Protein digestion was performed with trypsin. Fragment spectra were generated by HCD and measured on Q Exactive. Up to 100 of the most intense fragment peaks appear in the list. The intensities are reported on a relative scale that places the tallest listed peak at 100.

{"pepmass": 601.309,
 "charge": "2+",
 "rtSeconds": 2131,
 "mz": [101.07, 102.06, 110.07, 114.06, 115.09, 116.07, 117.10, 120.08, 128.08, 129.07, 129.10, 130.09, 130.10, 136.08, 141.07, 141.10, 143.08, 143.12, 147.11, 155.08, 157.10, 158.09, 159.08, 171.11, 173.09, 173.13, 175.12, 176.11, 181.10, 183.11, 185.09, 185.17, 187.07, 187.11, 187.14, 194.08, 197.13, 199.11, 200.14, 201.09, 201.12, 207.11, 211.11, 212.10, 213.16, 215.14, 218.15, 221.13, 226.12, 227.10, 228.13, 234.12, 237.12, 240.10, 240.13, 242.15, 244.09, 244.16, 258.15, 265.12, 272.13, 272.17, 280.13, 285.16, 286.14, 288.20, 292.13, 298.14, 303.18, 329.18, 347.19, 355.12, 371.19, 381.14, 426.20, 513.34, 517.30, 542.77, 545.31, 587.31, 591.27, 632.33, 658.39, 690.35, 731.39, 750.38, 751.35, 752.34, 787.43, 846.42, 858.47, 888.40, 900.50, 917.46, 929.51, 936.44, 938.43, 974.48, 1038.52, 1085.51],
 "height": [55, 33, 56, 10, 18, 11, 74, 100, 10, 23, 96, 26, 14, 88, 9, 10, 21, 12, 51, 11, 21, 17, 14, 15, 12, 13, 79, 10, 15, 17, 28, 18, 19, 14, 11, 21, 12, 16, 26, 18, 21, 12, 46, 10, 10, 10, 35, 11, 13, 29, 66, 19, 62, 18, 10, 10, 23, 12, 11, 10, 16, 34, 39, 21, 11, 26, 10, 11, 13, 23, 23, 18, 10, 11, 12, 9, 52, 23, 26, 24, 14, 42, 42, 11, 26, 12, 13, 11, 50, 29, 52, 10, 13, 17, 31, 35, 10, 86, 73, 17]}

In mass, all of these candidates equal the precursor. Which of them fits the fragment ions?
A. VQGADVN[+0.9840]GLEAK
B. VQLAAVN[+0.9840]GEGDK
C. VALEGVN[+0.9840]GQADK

Option A, VQGADVN[+0.9840]GLEAK. Matches among the b and y ions: 11 for A, 3 for B and 2 for C.

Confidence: 0.99
Ions assigned: immonium Q at 101.07; immonium E at 102.06; y1-H2O at 129.10; y1-NH3 at 130.09; y1 at 147.11; a2 at 200.14; y2-NH3 at 201.12; b2-NH3 at 211.11; y2 at 218.15; b2 at 228.13; int GAD at 244.09; int VN[+0.9840]G at 272.13; b3 at 285.16; y3-H2O at 329.18; y3 at 347.19; int GLEA at 371.19; y5 at 517.30; y11-H2O++ at 542.77; y6 at 632.33; y7 at 731.39; y8 at 846.42; y9 at 917.46; y10 at 974.48; y11-NH3 at 1085.51